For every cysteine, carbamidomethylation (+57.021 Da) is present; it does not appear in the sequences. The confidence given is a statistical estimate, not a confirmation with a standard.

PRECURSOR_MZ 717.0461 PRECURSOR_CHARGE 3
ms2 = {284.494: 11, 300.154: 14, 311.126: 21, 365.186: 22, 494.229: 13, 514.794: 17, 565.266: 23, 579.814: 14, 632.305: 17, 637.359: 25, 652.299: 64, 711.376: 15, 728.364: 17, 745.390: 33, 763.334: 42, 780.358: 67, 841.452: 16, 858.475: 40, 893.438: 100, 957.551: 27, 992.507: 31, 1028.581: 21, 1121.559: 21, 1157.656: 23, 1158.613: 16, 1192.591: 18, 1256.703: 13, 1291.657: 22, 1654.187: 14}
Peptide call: LFGANELIVAEVLQSAESMK
ID confidence: 99%
Modifications: none; Elemental formula: C95H157N23O31S; Explained intensity: 82%; Bond coverage: 12 of 19; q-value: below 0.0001; Protein: Methionine synthase (metH, Q1DAW7); Protein positions: 670-689
Fragment annotation:
300.154 → int. VAE
365.186 → y(3)
494.229 → y(4)
565.266 → y(5)
632.305 → b(6)
652.299 → y(6)
711.376 → precursor-NH3(3+)
728.364 → b(7)-NH3
745.390 → b(7)
763.334 → y(7)-NH3
780.358 → y(7)
841.452 → b(8)-NH3
858.475 → b(8)
893.438 → y(8)
957.551 → b(9)
992.507 → y(9)
1028.581 → b(10)
1121.559 → y(10)
1192.591 → y(11)
1256.703 → b(12)
1291.657 → y(12)

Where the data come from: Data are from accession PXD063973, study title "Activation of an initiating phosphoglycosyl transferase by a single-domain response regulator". The sample material stems from Myxococcus xanthus DK 1622. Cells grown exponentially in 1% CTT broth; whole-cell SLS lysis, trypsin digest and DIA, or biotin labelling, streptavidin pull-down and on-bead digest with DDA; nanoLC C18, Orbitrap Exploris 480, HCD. Sample conditions: strain: DK1622 background; material: cells. Digest: trypsin. Fragmentation: HCD; instrument: Orbitrap Exploris 480.